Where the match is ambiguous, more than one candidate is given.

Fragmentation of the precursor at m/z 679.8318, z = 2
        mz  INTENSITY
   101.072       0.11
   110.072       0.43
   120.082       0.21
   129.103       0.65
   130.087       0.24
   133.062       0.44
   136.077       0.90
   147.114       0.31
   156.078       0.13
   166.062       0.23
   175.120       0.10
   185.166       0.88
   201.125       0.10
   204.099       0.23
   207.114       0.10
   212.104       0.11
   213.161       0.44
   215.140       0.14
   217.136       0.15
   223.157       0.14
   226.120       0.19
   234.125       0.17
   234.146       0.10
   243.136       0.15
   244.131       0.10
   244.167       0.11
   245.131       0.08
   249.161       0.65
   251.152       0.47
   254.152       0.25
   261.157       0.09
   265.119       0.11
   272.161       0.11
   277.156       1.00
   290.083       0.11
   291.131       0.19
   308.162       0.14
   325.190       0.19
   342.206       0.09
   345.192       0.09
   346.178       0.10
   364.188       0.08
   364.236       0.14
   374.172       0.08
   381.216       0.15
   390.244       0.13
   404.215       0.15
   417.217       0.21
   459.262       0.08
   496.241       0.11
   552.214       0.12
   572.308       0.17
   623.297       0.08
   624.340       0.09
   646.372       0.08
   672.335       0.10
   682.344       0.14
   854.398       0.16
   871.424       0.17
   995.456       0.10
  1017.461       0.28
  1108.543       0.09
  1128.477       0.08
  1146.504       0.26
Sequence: VLEYDDKDFSK (confident, 99%)
Modifications: none; Chemical formula: C61H91N13O22; Monoisotopic mass: 1357.6402 Da; Error: +6.5 ppm; Bonds covered: 8 of 10; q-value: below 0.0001; Protein: Hsp70 family chaperone (LHS1, A0A1D8PGU0); Residues the ladder does not order: V1-L2
Peaks accounted for: 120.08 = Imm-F | 129.10 = y1-H2O | 130.09 = y1-NH3 | 136.08 = Imm-Y | 147.11 = y1 | 185.17 = a2 | 213.16 = b2 | 234.15 = y2 | 342.21 = b3 | 364.19 = y3-NH3 | 381.22 = y3 | 496.24 = y4 | 624.34 = y5 | 854.40 = y7 | 1017.46 = y8 | 1146.50 = y9

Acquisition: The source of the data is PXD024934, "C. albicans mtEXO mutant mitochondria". The sample was prepared from Candida albicans. Sample conditions: material: isolated mitochondria; extract: FASP trypsin digest. Digestion was done with trypsin. Note that the data were acquired on LTQ Orbitrap Elite with HCD fragmentation.